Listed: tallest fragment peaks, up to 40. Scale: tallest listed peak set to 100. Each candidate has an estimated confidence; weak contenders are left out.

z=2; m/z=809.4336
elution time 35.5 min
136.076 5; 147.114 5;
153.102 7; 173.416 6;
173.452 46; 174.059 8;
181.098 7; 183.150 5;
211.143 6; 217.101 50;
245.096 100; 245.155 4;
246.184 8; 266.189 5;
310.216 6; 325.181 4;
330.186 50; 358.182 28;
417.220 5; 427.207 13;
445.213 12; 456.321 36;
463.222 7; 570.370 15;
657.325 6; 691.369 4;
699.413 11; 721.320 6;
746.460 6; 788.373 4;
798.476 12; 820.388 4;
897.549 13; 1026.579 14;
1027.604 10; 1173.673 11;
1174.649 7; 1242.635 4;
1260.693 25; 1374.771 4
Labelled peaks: y1 +K 147.11, y2 +V 246.18, y4 +PI 456.32, y5 +N 570.37, y6 +E 699.41, y7 +V 798.48, y8 +V 897.55, y9 +E 1026.58, y10 +F 1173.67, y11 +S 1260.69, b1 +[Delta:H(2)C(2)]-M[Oxidation] 174.06, b2 +A 245.10, b3 +L 358.18, b4 +S 445.21, b6 +FE 721.32, b7 +V 820.39, b2-CH4SO 181.10, b4-H2O 427.21, b6-CH4SO 657.33, a2 217.10, a3 330.19, a4 417.22, internal PIV 310.22, internal SFEV 463.22
Likeliest peptide: [Delta:H(2)C(2)]-M[Oxidation]ALSFEVVENPIVK [strong]
Modified residues: an acetaldehyde adduct on the N-terminus and oxidation on M1
Precursor error: +2.6 ppm
Share of listed intensity explained: 78%
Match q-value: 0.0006
From protein: Outer membrane protein, OMP85 family (HMPREF0397_1768, D5REY3)
Location: 186-199
Organism: Fusobacterium nucleatum

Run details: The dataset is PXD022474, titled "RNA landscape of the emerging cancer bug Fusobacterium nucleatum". The analysed material came from Fusobacterium nucleatum subsp. nucleatum ATCC 23726. Proteins were subjected to digestion with trypsin. Acquisition: HCD on Orbitrap Fusion.